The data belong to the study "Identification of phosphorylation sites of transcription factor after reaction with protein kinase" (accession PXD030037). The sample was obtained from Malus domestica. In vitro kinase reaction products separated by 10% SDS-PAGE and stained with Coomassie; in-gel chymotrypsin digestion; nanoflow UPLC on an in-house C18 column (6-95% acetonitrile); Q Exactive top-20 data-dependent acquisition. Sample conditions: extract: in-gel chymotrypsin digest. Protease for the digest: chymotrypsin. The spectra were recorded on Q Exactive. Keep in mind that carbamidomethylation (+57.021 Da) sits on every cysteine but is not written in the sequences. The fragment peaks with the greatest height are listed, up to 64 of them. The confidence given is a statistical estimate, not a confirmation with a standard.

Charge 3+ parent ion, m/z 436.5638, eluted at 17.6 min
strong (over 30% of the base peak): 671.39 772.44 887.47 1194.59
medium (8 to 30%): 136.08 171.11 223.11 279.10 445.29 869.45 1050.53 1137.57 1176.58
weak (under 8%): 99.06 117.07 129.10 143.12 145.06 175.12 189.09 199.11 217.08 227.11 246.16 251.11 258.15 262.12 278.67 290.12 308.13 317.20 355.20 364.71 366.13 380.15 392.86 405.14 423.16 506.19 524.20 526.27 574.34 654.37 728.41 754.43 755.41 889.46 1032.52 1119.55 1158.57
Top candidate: LGSYDTPEKAAR
Chance of being right: 99%
Modified residues: none; Chemical formula: C56H90N16O20; Monoisotopic mass: 1306.6517 Da; Precursor mass error: +13.6 ppm; Intensity explained: 95%; Cleavages seen: 11 of 11; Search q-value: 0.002; Specificity: one end was not made by the enzyme; Residues whose order the peaks leave open: none
Interpreted peaks: y1 = 175.12; y2 = 246.16; y3 = 317.20; y4 = 445.29; y5 = 574.34; y6 = 671.39; y7 = 772.44; y8 = 887.47; y9 = 1050.53; y10 = 1137.57; y11 = 1194.59; b2 = 171.11; b3 = 258.15; y5-H2O 2+ = 278.67; y6-NH3 = 654.37; y7-H2O = 754.43; y7-NH3 = 755.41; y8-H2O = 869.45; y9-H2O = 1032.52; y10-H2O = 1119.55; y11-H2O = 1176.58; a2 = 143.12; internal-GS-CO = 117.07; internal-GS = 145.06; internal-DT-CO = 189.09; internal-TP = 199.11; internal-DT = 217.08; internal-SY-CO = 223.11; internal-PE = 227.11; internal-SY = 251.11; internal-YD = 279.10; internal-GSY-H2O = 290.12; internal-GSY = 308.13; internal-PEK = 355.20; internal-SYD = 366.13; internal-YDT = 380.15; internal-GSYD = 423.16; imm(Y) = 136.08